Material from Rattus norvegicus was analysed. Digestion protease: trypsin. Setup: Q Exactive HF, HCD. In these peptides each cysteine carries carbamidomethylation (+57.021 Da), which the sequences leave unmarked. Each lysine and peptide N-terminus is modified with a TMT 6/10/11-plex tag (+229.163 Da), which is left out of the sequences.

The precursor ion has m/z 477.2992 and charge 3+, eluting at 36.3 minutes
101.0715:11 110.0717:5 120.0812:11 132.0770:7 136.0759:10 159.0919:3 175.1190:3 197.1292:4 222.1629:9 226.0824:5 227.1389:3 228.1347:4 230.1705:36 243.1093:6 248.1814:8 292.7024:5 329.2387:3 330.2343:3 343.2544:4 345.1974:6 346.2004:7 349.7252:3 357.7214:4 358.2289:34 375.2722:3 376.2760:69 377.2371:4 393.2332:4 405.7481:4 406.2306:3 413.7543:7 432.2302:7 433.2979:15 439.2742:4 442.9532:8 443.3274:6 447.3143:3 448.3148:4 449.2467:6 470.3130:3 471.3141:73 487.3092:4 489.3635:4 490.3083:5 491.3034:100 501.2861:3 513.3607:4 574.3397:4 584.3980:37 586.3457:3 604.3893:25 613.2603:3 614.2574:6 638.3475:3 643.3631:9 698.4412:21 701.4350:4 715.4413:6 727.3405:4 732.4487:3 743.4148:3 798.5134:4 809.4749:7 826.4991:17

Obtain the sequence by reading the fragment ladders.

The precursor, m/z 477.2992 with charge state 3+, has neutral mass 1428.876 Da.

y fragments, read from the C-terminus, starting with one water and one proton (19.018):
y1 376.2760: +357.2582 = K(+229.16)
y2 491.3034: +115.0274 = D
y3 604.3893: +113.0859 = L/I
y4 732.4487: +128.0594 = Q
Subtract the last y ion from the whole peptide (MH+): 697.43 = an unread stretch

b series, reading in from the N-terminus, initial value a proton (1.007):
b1 358.2289: +357.2216 = Q with the terminal +229.16
b2 471.3141: +113.0852 = L/I
b3 584.3980: +113.0839 = L/I
b4 698.4412: +114.0432 = N
b5 826.4991: +128.0579 = Q
Beyond the last b ion, up to the whole peptide (MH+, less water): 585.37 = an unread stretch

The matched sequence, QILNQIDK, has a theoretical mass of 1428.871 Da. The masses do not tell L from I, so that choice is not read from the ladders.

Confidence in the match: 99%
Peak identities: [(101.07, "Q immonium"), (228.13, "internal LN"), (230.17, "cleaved tag"), (243.11, "internal NQ"), (330.23, "a1"), (357.72, "y4-H2O++"), (358.23, "b1"), (376.28, "y1"), (471.31, "b2"), (491.30, "y2"), (584.40, "b3"), (604.39, "y3"), (698.44, "b4"), (715.44, "precursor++"), (732.45, "y4"), (809.47, "b5-NH3"), (826.50, "b5")]